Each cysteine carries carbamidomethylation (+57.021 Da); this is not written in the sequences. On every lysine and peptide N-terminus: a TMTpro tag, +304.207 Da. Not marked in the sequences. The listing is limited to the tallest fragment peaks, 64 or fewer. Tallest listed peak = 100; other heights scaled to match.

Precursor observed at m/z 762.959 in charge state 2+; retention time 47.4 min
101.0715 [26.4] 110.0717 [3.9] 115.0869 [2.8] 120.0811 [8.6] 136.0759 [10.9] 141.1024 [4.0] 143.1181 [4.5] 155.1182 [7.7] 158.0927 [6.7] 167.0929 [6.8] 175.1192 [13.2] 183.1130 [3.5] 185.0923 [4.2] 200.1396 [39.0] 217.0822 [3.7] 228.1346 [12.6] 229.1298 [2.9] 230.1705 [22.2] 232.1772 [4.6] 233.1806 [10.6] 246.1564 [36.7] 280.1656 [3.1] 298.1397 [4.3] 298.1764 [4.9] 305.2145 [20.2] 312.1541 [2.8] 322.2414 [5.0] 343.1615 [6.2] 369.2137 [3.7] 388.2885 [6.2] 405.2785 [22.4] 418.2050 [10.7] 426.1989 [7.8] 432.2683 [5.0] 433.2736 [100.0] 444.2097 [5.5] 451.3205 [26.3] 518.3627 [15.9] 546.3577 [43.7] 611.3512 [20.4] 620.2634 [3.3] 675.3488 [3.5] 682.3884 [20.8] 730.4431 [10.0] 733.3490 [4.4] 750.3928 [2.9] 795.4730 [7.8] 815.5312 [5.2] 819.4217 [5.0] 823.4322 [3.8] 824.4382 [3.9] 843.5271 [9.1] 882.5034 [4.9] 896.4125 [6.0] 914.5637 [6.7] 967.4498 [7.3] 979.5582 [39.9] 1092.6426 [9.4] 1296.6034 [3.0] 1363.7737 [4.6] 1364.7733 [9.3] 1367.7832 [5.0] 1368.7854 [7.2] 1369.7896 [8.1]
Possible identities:
- QLPSLACK | 99%
Calculated monoisotopic mass: 1523.8991 Da | Explained intensity: 55% | Bonds covered: 7 of 7 | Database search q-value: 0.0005 | Protein match: Lamina-associated polypeptide 2, isoform alpha (TMPO, P42166) | Taxon: Homo sapiens | Stretches of unproven order: none
Interpreted peaks: b1 433.27; b2 546.36; y6 979.56; Imm-Q 101.07; y1 451.32; a1 405.28; y3 682.39; y2 611.35; intact tag 305.21; a2 518.36; b4 730.44; y7 1092.64; b5 843.53; y4 795.47; b6 914.56; a5 815.53; int. LPS 298.18; y5 882.50; int. PS 185.09; int. PSLA 369.21; int. LPS-H2O 280.17

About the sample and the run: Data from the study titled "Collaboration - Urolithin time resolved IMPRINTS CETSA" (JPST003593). Sampled organism(s): Homo sapiens. The sample: strain: HEK293; material: cells; fraction: 18. Proteins were cut into peptides with trypsin. Spectra were recorded on Q Exactive using HCD fragmentation.